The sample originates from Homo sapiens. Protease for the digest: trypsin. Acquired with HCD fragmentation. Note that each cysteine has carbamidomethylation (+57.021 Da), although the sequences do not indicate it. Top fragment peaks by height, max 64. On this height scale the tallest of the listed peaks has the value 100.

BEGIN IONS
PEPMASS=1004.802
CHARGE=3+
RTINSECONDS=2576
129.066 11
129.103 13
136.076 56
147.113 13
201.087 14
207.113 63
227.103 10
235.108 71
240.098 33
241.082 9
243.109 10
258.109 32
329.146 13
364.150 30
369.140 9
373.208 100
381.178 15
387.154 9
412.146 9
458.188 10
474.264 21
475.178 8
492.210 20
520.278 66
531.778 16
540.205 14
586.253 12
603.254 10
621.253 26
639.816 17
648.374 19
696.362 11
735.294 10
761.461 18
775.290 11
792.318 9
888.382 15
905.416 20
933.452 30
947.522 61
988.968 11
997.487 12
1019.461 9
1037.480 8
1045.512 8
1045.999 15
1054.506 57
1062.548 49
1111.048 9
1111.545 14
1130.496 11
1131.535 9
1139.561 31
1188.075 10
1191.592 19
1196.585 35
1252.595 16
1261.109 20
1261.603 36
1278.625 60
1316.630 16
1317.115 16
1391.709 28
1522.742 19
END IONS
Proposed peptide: YAEQENGINQGSAQMLSEN[Deamidated]GELKFPEK, probability 99%
Mods: deamidation on N19 | Formula: C128H198N34O48S | Theoretical neutral mass: 3011.3818 Da | Matched intensity: 90% | Protein: Ataxin-1 (ATXN1, P54253) | Protein positions: 723-749 | Protein's organism: Homo sapiens | Measured neutral mass: 3011.384 Da
Identified fragments: 373.208: y3, 235.108: b2, 520.278: y4, 207.113: a2, 947.522: y8, 1278.625: y11, 1054.506: y19(2+), 136.076: immonium Y, 1062.548: y9, 1261.603: y11-NH3, 1196.585: y22(2+), 240.098: int EQ-H2O, 258.109: int EQ, 1139.561: y21(2+), 364.150: b3, 933.452: y17(2+), 1391.709: y12, 621.253: b5, 474.264: y8(2+), 492.210: b4, 1261.109: y23(2+), 1522.742: y13, 648.374: y5, 1191.592: y10, 761.461: y6, 639.816: y11(2+), 531.778: y9(2+), 1316.630: y24-NH3(2+), 1252.595: y23-NH3(2+), 888.382: b8-NH3, 1045.999: y19-NH3(2+), 1111.545: y20(2+) 13C, 201.087: int AE, 329.146: int AEQ, 147.113: y1, 129.103: y1-H2O, 997.487: y18(2+), 775.290: b7-NH3, 988.968: y18-NH3(2+), 696.362: y12(2+), 735.294: b6, 227.103: int PE, 458.188: int AEQE, 243.109: int NQ, 1188.075: y22-NH3(2+), 369.140: int EQE-H2O, 1111.048: y20(2+), 387.154: int EQE, 792.318: b7, 1045.512: y9-NH3, 475.178: b4-NH3